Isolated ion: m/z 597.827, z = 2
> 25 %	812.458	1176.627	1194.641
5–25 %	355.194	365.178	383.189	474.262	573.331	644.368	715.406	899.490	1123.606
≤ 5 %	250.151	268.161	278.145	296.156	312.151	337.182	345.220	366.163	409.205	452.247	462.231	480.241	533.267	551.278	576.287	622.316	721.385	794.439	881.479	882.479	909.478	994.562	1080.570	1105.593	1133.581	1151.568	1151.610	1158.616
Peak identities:
- 345.220: y3 +IGR
- 474.262: y4 +E
- 573.331: y5 +V
- 644.368: y6 +A
- 715.406: y7 +A
- 812.458: y8 +P
- 899.490: y9 +S
- 1123.606: y11 +Q[Ammonia-loss]L
- 296.156: b3 +AQ[Ammonia-loss]L
- 383.189: b4 +S
- 480.241: b5 +P
- 551.278: b6 +A
- 622.316: b7 +A
- 721.385: b8 +V
- 794.439: y8-H2O
- 881.479: y9-H2O
- 994.562: y10-H2O
- 1105.593: y11-H2O
- 278.145: b3-H2O
- 365.178: b4-H2O
- 366.163: b4-NH3
- 462.231: b5-H2O
- 533.267: b6-H2O
- 268.161: a3
- 355.194: a4
- 452.247: a5
- 1194.641: prec
- 312.151: int. Q[Ammonia-loss]LS
- 409.205: int. Q[Ammonia-loss]LSP
Interpretation: AQ[Ammonia-loss]LSPAAVEIGR
Probability: 75%

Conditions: Cleaved with trypsin. Recorded with CID fragmentation (instrument: timsTOF Pro).